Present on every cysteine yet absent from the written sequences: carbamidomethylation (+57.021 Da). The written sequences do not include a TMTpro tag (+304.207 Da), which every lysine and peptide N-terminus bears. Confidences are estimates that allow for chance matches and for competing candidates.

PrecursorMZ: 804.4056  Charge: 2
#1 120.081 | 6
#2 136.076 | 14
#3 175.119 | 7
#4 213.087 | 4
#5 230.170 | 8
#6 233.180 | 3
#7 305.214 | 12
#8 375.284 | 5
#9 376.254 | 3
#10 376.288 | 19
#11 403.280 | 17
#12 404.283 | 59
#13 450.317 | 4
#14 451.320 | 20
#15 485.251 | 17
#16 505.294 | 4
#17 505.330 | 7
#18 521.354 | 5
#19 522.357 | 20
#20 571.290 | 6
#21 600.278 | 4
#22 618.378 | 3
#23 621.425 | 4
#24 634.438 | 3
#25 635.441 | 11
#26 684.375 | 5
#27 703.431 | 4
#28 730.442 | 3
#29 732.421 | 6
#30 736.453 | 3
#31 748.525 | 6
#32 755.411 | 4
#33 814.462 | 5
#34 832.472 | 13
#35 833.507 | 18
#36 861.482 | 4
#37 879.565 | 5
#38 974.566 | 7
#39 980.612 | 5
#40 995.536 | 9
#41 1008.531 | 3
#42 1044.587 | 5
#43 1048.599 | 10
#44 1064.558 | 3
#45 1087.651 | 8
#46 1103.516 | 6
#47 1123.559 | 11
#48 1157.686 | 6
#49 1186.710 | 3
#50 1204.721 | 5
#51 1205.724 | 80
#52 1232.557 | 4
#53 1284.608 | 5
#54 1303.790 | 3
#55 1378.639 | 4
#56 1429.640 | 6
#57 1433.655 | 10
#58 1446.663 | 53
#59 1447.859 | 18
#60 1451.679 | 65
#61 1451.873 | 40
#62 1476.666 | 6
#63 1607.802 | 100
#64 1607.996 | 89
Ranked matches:
1) AELNFEDFYR (confidence 90%)
Modifications: only the fixed ones
Precursor error: +0.9 ppm
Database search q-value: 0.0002
Marked peaks:
| m/z | ion |
|---|---|
| 175.12 | y1+ |
| 485.25 | y3+ |
| 600.28 | y4+ |
| 1103.52 | y8+ |
| 1232.56 | y9+ |
| 376.25 | b1+ |
| 505.29 | b2+ |
| 618.38 | b3+ |
| 732.42 | b4+ |
| 1008.53 | b6+ |
| 1123.56 | b7+ |
| 861.48 | b5-H2O+ |
| 1607.80 | precursor+ |
| 120.08 | Imm-F |
| 136.08 | Imm-Y |
| 305.21 | intact tag |
Further peaks fit a co-eluting peptide: VPGATMLLAK (2+, m/z 805.00): y1+ 451.32, y2+ 522.36, y3+ 635.44, b5+ 730.44, y4+ 748.53, y5+ 879.57, b7+ 974.57, y6+ 980.61, b8+ 1087.65, y9+ 1205.72

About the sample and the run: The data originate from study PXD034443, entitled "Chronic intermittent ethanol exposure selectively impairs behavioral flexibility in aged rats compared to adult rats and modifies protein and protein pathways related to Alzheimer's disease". Organism(s): Rattus norvegicus. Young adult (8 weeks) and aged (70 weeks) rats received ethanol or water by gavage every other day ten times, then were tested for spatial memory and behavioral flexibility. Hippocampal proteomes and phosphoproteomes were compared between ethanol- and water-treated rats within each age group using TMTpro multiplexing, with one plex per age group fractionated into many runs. The sample: material: hippocampus; time: young adult (8 weeks old at start); tmt mix: ethanol gavage and water gavage rats; fraction: 22. Proteins were digested with trypsin. Data were collected on Q Exactive HF.